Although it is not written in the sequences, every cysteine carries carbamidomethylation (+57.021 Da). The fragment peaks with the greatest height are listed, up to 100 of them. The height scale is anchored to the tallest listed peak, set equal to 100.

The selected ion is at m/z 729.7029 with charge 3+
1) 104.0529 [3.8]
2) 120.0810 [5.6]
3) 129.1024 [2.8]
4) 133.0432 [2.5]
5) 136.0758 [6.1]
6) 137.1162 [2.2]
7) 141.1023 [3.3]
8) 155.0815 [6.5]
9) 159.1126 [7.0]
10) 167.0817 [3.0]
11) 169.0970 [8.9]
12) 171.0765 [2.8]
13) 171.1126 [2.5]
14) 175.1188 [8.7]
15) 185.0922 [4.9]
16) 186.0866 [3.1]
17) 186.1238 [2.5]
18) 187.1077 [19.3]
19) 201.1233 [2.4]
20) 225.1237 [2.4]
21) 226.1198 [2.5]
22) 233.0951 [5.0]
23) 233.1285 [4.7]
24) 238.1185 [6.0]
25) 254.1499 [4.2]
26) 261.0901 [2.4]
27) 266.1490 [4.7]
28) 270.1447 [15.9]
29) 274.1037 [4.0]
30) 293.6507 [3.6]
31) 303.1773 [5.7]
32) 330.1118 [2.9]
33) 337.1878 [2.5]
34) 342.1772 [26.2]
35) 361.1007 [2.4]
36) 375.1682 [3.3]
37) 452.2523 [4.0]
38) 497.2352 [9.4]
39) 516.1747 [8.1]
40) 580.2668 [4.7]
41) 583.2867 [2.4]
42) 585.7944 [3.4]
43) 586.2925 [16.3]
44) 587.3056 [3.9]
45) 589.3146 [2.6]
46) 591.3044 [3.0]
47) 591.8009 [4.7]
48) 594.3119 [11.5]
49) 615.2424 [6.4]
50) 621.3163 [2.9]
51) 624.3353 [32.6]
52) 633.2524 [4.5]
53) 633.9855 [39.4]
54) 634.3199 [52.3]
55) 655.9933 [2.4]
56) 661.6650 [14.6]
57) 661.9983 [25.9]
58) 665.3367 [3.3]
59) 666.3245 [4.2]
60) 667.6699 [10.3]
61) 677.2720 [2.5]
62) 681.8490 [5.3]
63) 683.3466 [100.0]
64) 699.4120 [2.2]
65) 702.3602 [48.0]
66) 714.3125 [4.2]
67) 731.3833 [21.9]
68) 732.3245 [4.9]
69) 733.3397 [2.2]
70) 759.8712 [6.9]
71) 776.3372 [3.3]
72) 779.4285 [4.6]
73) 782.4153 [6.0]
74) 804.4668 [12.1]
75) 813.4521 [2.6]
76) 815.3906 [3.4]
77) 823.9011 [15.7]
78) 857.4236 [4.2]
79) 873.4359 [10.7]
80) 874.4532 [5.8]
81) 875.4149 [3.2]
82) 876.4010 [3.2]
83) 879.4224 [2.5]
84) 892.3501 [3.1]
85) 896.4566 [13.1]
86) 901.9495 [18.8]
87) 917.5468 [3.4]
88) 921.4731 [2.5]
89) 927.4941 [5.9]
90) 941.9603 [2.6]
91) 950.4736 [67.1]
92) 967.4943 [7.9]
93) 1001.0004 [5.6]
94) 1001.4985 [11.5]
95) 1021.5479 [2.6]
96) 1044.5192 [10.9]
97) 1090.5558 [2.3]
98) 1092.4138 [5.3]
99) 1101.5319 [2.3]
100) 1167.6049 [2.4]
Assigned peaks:
m/z 175.1188: y1
m/z 589.3146: y9^2+
m/z 702.3602: y11^2+
m/z 759.8712: y12^2+
m/z 823.9011: y13^2+
m/z 873.4359: y14^2+
m/z 901.9495: y15^2+
m/z 950.4736: y16^2+
m/z 633.9855: y16^3+
m/z 1001.0004: y17^2+
m/z 667.6699: y17^3+
m/z 1044.5192: y18^2+
m/z 187.1077: b2
m/z 874.4532: y7-H2O
m/z 815.3906: y13-NH3^2+
m/z 941.9603: y16-NH3^2+
m/z 169.0970: b2-H2O
m/z 270.1447: b3-H2O
m/z 159.1126: a2
m/z 254.1499: int. PGV
m/z 375.1682: int. LTC
m/z 497.2352: int. PGVQD
m/z 104.0529: Imm-M
m/z 133.0432: Imm-C(cam)
m/z 634.3199: y16^3+ M+1
m/z 1001.4985: y17^2+ M+1
Likeliest peptide: VSTPGVQDPERELTCVMLR
Confidence in the match: very high, 99%
Not ruled out: n/a
Mods: only the fixed ones
Theoretical neutral mass: 2186.0824 Da
Precursor mass error: +2.1 ppm
Source protein: WD repeat- and FYVE domain-containing protein 4 (WDFY4, Q6ZS81)
Residues: 531-549
Organism: Homo sapiens
Neutral mass: 2186.087 Da
Residues whose order the peaks leave open: P9-E10, R11-L18
Probable co-eluting peptide: EMSADVVCMSLANVPPGEQR/3 at m/z 730.67, with b2 261.0901, y2 303.1773, y5 586.2925, b6 633.2524, y6 683.3466, b7 732.3245, y7 782.4153, b8 892.3501, y8 896.4566, y9 967.4943, y11 1167.6049

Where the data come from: Biological source: Homo sapiens. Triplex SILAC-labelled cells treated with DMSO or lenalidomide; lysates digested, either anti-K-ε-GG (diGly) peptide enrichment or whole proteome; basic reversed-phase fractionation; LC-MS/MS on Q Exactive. Conditions of this sample: extract: whole proteome; method: triplex SILAC (light/medium/heavy), basic reversed-phase fractionation, Q Exactive; silac mix: light lenalidomide 1 uM, medium lenalidomide 10 uM, heavy DMSO; fraction: 04. The enzyme used for digestion was trypsin. Fragmentation type: HCD.